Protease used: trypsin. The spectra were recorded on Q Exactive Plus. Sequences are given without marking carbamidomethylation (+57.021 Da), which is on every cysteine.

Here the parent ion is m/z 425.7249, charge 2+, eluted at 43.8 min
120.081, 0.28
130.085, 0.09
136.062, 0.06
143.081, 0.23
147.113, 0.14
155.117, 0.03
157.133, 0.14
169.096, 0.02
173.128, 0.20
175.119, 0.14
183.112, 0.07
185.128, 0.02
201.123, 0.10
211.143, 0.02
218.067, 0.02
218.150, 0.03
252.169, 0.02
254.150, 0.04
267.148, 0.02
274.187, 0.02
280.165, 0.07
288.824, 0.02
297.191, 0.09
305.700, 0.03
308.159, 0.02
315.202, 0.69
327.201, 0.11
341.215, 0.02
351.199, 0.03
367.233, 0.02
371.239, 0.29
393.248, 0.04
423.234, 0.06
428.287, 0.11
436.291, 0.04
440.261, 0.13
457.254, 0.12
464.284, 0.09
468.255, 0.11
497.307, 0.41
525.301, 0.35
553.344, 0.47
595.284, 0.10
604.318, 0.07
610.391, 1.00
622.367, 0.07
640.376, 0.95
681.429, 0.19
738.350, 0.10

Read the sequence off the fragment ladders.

The neutral mass calculated from the precursor m/z 425.7249 and charge 2+ is 849.435 Da.

y series | from C-terminus | start H2O + H+ (19.018):
y1 147.113: +128.095 = K
y2 218.150: +71.037 = A
y3 315.202: +97.052 = P
y4 428.287: +113.085 = L/I
y5 595.284: +166.997 = S(+79.97)
Beyond the last y ion, up to the whole peptide (MH+): 255.16 = perhaps R + V (order unknown)

These singly charged ions give only part of the sequence: <gap 255.16>S[+79.9663]LPAK. I and L are not distinguished.

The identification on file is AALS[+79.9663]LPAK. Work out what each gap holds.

AAL accounts for the 255.16 gap (calc. 255.158).
Total: 849.436 Da calculated, 849.435 Da from the precursor.

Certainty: confident
Marked peaks:
mz,ion
147.113,y1
218.150,y2
315.202,y3
428.287,y4
595.284,y5
143.081,b2
130.085,y1-17
201.123,y2-17
297.191,y3-18
497.307,y5-98
610.391,y6-98
305.700,y6-98^2+
681.429,y7-98
341.215,y7-98^2+
157.133,int(AL-28)
169.096,int(PA)
185.128,int(AL)
211.143,int(LP)